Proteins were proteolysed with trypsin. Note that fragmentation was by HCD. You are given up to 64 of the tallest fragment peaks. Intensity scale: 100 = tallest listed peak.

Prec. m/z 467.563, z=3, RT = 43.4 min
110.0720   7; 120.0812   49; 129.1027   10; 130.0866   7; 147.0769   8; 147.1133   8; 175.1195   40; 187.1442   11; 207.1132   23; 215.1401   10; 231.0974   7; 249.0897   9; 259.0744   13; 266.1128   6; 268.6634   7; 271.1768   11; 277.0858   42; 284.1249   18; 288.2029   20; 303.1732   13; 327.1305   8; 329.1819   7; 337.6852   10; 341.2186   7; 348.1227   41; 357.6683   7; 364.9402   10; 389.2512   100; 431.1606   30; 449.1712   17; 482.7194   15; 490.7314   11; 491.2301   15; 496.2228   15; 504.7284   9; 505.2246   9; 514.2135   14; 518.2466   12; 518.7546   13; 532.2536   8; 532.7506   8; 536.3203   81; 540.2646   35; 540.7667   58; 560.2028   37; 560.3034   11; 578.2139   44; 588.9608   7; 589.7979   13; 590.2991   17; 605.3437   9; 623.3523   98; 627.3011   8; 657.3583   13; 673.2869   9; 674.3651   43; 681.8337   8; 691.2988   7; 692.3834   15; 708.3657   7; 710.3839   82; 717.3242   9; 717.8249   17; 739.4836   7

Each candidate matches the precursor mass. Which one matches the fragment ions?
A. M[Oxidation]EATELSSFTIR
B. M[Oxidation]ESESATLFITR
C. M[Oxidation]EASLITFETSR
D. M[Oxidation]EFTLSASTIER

Choice A (M[Oxidation]EATELSSFTIR).

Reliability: 0.99
Fragment annotation: immonium F = 120.0812 | y1 = 175.1195 | int. TI-CO = 187.1442 | int. TI = 215.1401 | int. TE = 231.0974 | a2 = 249.0897 | b2-H2O = 259.0744 | y4++ = 268.6634 | y2-NH3 = 271.1768 | b2 = 277.0858 | b3-CH4SO = 284.1249 | y2 = 288.2029 | y5-H2O++ = 303.1732 | b3 = 348.1227 | y3 = 389.2512 | b4-H2O = 431.1606 | b4 = 449.1712 | b5-CH4SO = 514.2135 | y4 = 536.3203 | b5-H2O = 560.2028 | b5 = 578.2139 | y5-H2O = 605.3437 | y5 = 623.3523 | b6-CH4SO = 627.3011 | b6-H2O = 673.2869 | b6 = 691.2988 | y6 = 710.3839